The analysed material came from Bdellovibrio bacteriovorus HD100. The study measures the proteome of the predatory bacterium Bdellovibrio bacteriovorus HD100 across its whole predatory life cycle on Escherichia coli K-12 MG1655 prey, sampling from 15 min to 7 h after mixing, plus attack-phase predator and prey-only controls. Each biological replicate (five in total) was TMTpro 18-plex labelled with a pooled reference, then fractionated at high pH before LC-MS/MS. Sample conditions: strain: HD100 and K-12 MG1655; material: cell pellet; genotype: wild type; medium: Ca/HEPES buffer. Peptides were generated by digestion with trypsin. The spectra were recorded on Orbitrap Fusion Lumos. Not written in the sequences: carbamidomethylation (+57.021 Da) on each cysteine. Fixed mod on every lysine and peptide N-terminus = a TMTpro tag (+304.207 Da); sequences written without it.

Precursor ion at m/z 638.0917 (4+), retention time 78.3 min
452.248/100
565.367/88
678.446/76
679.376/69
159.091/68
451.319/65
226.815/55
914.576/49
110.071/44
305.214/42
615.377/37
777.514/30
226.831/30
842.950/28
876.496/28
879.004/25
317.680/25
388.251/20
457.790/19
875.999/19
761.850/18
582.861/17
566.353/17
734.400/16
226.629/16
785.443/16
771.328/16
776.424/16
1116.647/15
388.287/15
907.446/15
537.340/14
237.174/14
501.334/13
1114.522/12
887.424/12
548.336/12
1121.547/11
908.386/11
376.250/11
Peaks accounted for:
110.071,immonium H
159.091,immonium W
305.214,cleaved tag
451.319,y1
452.248,b1
457.790,y5^2
501.334,b2-CH4SO
537.340,a2
548.336,y2-NH3
565.367,y2
582.861,y7^2
615.377,b3-CH4SO
678.446,y3
679.376,b3
761.850,b9^2
777.514,y4
785.443,y10^2
842.950,y11^2
914.576,y5
Likeliest peptide: M[+15.9949]INWDEFEHIHVINK
ID confidence: 99%
Mods: oxidation on M1; Formula: C104[13C]14H179N25[15N]4O31S; Precursor error: -0.7 ppm; Bonds covered: 11 of 14; Protein match: Nitrogen fixation specific regulatory protein NifA (nifA, Q6MRD2); Position in protein: 18-32; Protein's organism: Bdellovibrio bacteriovorus; Neutral mass: 2548.338 Da; Residues whose order the peaks leave open: I2-N3, E6-E8